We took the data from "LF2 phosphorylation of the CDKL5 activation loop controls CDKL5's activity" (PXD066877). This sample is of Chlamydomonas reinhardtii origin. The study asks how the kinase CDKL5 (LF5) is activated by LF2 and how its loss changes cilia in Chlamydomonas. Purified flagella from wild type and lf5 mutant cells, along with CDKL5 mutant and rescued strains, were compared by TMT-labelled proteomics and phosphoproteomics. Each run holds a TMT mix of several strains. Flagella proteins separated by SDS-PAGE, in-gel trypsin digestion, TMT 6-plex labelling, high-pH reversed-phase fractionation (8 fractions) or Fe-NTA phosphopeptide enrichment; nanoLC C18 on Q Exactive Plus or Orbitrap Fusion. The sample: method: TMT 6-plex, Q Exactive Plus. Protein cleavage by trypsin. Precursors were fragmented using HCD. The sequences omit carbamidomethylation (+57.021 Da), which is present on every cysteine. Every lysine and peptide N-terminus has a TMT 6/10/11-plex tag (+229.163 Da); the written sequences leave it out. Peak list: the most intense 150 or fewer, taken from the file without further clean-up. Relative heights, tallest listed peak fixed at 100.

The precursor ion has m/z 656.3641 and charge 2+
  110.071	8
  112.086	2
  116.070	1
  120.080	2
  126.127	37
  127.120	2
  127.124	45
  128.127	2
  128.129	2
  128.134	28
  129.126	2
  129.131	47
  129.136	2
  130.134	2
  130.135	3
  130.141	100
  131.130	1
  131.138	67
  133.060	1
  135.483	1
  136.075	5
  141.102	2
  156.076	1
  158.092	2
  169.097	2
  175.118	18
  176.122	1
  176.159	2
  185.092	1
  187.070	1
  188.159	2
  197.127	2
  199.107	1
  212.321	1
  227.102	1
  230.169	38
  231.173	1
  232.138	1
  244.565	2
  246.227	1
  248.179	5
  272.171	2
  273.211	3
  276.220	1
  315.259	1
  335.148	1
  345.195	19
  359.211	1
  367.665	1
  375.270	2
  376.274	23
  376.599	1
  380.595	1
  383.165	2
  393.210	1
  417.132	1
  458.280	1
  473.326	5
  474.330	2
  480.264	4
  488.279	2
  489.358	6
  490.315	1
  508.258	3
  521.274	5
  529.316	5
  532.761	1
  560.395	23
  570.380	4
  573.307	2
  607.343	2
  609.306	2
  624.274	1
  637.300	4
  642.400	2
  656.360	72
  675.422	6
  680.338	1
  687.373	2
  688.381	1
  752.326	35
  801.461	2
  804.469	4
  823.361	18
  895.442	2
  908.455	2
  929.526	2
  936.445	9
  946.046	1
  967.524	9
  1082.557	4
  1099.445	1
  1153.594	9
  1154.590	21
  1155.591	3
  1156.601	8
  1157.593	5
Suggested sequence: DYEDAIK [secure, 99%]
Molecular formula: C53[13C]8H96N10[15N]2O19; Mass error: +1.0 ppm; Matched intensity: 78%; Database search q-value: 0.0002; Observed mass: 1310.714 Da; Residues the ladder does not order: none
Peaks accounted for:
y1 +K	376.274
y2 +I	489.358
y3 +A	560.395
y4 +D	675.422
y5 +E	804.469
y6 +Y	967.524
b1 +D	345.195
b2 +Y	508.258
b3 +E	637.300
b4 +D	752.326
b5 +A	823.361
b6 +I	936.445
a2	480.264
a3	609.306
a6	908.455
p++	656.360
internal DA	187.070
imm Y	136.075
cleaved tag	230.169
reporter	126.127
reporter	127.120
reporter	127.124
reporter	128.127
reporter	128.129
reporter	128.134
reporter	129.126
reporter	129.131
reporter	129.136
reporter	130.134
reporter	130.135
reporter	130.141
reporter	131.130
reporter	131.138
cleaved tag isotope	231.173